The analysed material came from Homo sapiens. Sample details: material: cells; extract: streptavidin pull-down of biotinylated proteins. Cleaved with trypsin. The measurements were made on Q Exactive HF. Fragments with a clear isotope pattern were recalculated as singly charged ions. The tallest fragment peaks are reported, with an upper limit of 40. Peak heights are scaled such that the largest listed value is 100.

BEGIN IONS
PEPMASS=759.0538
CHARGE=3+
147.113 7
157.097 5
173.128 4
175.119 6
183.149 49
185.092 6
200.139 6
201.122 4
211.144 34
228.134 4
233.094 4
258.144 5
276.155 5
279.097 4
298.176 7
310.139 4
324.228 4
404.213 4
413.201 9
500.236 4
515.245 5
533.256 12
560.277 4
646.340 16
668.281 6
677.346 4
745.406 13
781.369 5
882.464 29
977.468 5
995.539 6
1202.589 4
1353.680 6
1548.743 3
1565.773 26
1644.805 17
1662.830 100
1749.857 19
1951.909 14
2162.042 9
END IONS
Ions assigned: y1 at 147.113, y2 at 276.155, y3 at 404.213, y4 at 533.256, y5 at 646.340, y6 at 745.406, y7 at 882.464, y8 at 995.539, y11 at 1353.680, y11++ at 677.346, y13 at 1565.773, y14 at 1662.830, y15 at 1749.857, y17 at 1951.909, y19 at 2162.042, b2 at 211.144, b3 at 324.228, y2-H2O at 258.144, y4-H2O at 515.245, y13-NH3 at 1548.743, y14-H2O at 1644.805, a2 at 183.149, internal SP-CO at 157.097, internal IS-CO at 173.128, internal SP at 185.092, internal IS at 201.122, internal PIS at 298.176, internal PPD at 310.139, internal PISD at 413.201, internal IEQE at 500.236, internal PPDTQE at 668.281
Proposed sequence: LPISDSPPDTQEIHVIEQEK (firm)
Mods: none
Elemental formula: C99H159N25O36
Calculated mass: 2274.1380 Da
Precursor mass error: +0.7 ppm
Explained intensity: 91%
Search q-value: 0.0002
From protein: Protein ELYS (AHCTF1, Q8WYP5)
Location: 1508-1527
Protein's organism: Homo sapiens
Observed mass: 2274.140 Da